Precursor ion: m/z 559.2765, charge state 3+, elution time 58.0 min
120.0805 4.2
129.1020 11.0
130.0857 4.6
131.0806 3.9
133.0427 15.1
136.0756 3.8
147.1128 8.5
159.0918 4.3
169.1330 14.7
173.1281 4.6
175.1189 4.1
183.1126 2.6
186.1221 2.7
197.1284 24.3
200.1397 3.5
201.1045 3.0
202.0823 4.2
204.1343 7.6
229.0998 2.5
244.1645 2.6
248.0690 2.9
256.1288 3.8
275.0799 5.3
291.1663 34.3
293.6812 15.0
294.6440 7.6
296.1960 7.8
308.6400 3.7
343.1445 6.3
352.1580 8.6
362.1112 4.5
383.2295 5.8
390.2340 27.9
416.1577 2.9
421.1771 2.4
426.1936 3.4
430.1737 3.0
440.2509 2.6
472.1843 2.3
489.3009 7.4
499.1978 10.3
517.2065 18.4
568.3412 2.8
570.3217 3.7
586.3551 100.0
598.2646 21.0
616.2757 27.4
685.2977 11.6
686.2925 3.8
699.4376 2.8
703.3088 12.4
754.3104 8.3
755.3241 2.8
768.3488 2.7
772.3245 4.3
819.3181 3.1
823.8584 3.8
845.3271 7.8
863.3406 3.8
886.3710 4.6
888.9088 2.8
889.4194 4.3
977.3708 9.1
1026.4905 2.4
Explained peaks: y1-H2O 129.1020; y1-NH3 130.0857; a1 131.0806; imm C(cam) 133.0427; y1 147.1128; int. PV-CO 169.1330; y2-H2O 186.1221; int. PV 197.1284; y2 204.1343; int. SC[+57.0215] 248.0690; b2 256.1288; int. C[+57.0215]N 275.0799; y3 291.1663; y6^2 293.6812; int. PVV 296.1960; int. SC[+57.0215]N 362.1112; int. PVVS 383.2295; y4 390.2340; b3 416.1577; int. PVVSG 440.2509; y5 489.3009; b4-H2O 499.1978; b4 517.2065; y6-H2O 568.3412; y6 586.3551; b5-H2O 598.2646; b5 616.2757; b6-H2O 685.2977; y7 699.4376; b6 703.3088; b7-H2O 845.3271; b7 863.3406
Assignment: [+57.0215]-TPC[+57.0215]TVSC[+57.0215]NIPVVSGK
Conf.: more likely than not, 75%
Alternatives: something else (less likely, 25%)

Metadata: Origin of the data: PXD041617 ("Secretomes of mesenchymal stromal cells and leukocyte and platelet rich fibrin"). The analysed material came from Homo sapiens. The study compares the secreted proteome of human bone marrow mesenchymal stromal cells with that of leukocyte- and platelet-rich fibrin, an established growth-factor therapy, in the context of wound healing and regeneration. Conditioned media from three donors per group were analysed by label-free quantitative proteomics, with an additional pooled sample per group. Recorded for this sample: material: L-PRF conditioned medium; extract: conditioned medium, 3 kDa ultrafiltration. The peptides come from proteins digested with trypsin. Instrument: LTQ Orbitrap Elite; fragmentation: HCD.